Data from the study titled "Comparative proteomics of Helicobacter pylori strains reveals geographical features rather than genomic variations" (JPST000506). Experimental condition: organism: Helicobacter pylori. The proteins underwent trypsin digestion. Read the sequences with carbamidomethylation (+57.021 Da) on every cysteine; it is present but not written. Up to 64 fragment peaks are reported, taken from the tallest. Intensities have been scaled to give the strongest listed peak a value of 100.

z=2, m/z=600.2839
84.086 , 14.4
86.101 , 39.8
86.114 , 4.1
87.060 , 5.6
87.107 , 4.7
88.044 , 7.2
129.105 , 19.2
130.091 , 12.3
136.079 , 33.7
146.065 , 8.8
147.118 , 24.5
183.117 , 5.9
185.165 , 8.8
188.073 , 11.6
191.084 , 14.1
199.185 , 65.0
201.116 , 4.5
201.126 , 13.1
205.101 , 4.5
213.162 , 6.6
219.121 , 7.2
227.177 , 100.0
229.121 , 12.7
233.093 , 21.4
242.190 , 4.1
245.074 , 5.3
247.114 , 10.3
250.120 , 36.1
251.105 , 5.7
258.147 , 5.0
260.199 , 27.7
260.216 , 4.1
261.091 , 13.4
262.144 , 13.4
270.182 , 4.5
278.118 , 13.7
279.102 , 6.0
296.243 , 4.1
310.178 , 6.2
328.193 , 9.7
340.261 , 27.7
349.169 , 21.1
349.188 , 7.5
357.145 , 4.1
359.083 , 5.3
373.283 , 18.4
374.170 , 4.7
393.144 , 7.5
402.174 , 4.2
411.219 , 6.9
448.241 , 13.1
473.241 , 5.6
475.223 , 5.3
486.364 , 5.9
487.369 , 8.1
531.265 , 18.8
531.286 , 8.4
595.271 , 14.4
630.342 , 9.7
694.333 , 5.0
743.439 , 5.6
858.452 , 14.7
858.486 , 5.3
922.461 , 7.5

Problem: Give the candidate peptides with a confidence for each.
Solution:
1. NYDLVM(ox)VSDK (prob. 0.99)

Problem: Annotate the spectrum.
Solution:
250.120	a2
349.169	y3
595.271	y5
278.118	b2
261.091	b2-NH3
262.144	y2
448.241	y4
393.144	b3
922.461	y8
694.333	y6

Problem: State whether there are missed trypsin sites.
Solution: No.

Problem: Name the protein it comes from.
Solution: Chemotaxis protein CheY (AA973_01960, A0A1A9HAR0, Helicobacter pylori), residues 44 to 53; number of other genes with the same peptide: 7.

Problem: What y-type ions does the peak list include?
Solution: y2, y3, y4, y5, y6 and y8.

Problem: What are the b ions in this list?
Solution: b2 and b3.